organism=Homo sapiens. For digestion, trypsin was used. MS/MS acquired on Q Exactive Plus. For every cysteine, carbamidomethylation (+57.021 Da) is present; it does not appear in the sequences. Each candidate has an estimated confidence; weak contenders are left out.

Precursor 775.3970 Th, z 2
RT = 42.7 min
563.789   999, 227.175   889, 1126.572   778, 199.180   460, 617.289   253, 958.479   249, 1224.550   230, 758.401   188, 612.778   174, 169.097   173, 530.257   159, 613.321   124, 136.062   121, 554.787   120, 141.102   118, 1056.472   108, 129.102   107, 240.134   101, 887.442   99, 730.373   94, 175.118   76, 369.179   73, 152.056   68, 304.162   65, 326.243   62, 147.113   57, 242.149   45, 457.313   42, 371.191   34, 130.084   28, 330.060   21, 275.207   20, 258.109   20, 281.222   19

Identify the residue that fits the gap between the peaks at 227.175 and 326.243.
Gap: 99.068 | Match: valine (V) | Residue mass: 99.068

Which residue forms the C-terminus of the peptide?
K, that is, lysine.

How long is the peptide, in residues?
Peptide length = 14 residues.

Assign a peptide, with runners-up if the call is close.
1) LLVPAAEGEDS[+79.9663]LKK (high)

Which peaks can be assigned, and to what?
147.113 y1, 275.207 y2, 1224.550 y11, 612.778 y11++, 227.175 b2, 326.243 b3, 129.102 y1-H2O, 130.084 y1-NH3, 457.313 y4-H3PO4, 758.401 y7-H3PO4, 887.442 y8-H3PO4, 958.479 y9-H3PO4, 1126.572 y11-H3PO4, 563.789 y11-H3PO4++, 613.321 y12-H3PO4++, 199.180 a2, 141.102 internal PA-CO, 169.097 internal PA, 240.134 internal PAA, 258.109 internal AEG, 369.179 internal PAAE